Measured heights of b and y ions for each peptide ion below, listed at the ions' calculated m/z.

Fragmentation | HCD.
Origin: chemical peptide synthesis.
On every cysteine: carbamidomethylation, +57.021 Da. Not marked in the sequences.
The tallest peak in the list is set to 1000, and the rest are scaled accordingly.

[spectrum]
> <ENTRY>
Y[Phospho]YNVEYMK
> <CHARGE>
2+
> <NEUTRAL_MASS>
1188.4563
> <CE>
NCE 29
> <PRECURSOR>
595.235
# M/Z	Height	Annotation
147.113	230	y1
278.153	240	y2
392.189	30	y6^2+
407.100	210	b2
441.217	320	y3
473.721	30	y7^2+
521.143	100	b3
570.259	490	y4
620.212	150	b4
669.328	400	y5
783.371	1000	y6
946.434	160	y7

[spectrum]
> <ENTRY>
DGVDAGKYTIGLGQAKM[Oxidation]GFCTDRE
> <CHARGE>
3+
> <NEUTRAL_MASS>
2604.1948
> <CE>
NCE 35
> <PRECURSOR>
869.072
# M/Z	Height	Annotation
148.060	80	y1
173.056	370	b2
272.124	710	b3
304.162	1000	y2
387.151	710	b4
414.171	30	y6^2+
419.188	150	y3
458.188	230	b5
515.210	130	b6
516.200	60	y8^2+
520.236	200	y4
539.264	60	b11^2+
580.247	160	y9^2+
615.766	140	y10^2+
643.305	100	b7
679.795	40	y11^2+
680.267	360	y5
688.346	30	b14^2+
708.306	200	y12^2+
764.848	60	y13^2+
793.359	290	y14^2+
806.368	270	b8
827.335	170	y6
849.901	110	y15^2+
861.430	40	b17^2+
884.357	920	y7
900.424	140	y16^2+
907.416	130	b9
981.956	170	y17^2+
1020.500	90	b10
1031.392	370	y8
1046.004	60	y18^2+
1074.514	130	y19^2+
1077.521	140	b11
1159.487	130	y9
1167.546	220	y21^2+
1230.524	110	y10
1247.627	50	b13
1415.604	70	y12

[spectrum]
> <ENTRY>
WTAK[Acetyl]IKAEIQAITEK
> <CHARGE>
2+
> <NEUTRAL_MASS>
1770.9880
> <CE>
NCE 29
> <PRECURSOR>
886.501
# M/Z	Height	Annotation
147.113	140	y1
276.155	310	y2
288.134	150	b2
377.203	970	y3
490.287	100	y4
529.277	460	b4
606.343	120	b10^2+
641.861	340	b11^2+
642.361	410	b5
689.383	150	y6
707.419	120	y12^2+
742.938	990	y13^2+
793.462	280	y14^2+
802.467	140	y7
931.509	160	y8
970.536	130	b8
1002.547	610	y9
1130.642	1000	y10
1243.726	550	y11
1282.715	110	b11
1395.799	170	b12
1484.868	100	y13

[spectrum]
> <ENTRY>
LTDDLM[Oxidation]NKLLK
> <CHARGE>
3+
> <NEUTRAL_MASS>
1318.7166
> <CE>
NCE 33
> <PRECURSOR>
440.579
# M/Z	Height	Annotation
147.113	1000	y1
187.144	480	y3^2+
215.139	210	b2
260.197	440	y2
373.281	210	y3
381.731	90	y6^2+
438.273	230	y7^2+
445.193	110	b4
495.786	170	y8^2+
501.376	110	y4
553.300	220	y9^2+
603.824	280	y10^2+
615.419	340	y5
762.454	320	y6
875.538	110	y7
947.450	130	b8
990.565	130	y8